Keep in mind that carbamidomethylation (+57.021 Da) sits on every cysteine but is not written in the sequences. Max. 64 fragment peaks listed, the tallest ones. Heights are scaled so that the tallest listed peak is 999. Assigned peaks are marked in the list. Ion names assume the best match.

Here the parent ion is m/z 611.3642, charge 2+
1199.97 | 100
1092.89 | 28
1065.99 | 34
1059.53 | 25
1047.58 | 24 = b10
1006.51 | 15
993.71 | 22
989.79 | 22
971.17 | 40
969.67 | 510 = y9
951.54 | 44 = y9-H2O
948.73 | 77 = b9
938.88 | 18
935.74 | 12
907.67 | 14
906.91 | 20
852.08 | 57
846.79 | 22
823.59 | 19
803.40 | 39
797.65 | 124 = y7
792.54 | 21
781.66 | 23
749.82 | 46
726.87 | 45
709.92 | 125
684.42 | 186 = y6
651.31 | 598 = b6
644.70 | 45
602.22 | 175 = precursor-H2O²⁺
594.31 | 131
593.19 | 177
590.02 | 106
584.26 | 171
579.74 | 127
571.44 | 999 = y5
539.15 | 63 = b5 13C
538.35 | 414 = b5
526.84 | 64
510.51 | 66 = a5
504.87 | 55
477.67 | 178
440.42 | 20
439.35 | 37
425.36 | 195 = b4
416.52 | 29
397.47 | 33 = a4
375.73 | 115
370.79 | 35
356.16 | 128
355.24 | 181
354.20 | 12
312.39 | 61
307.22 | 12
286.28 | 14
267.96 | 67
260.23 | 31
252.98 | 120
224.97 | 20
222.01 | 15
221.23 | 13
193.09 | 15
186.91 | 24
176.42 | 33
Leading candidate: [+26.0157]-LLGDLLPEAVR, probability 0.90
Mods: an acetaldehyde adduct on the N-terminus
Calculated mass: 1220.7129 Da
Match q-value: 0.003
Precursor neutral mass: 1220.714 Da
Residues whose order the peaks leave open: L1-L2, G3-D4, P7-A9

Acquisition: Biological source: Homo sapiens. Conditions of this sample: strain: MCF-7; material: cells; extract: immunoprecipitate, in-gel trypsin digest. Cleaved with trypsin. The fragment scans are low resolution (about ±0.5 m/z).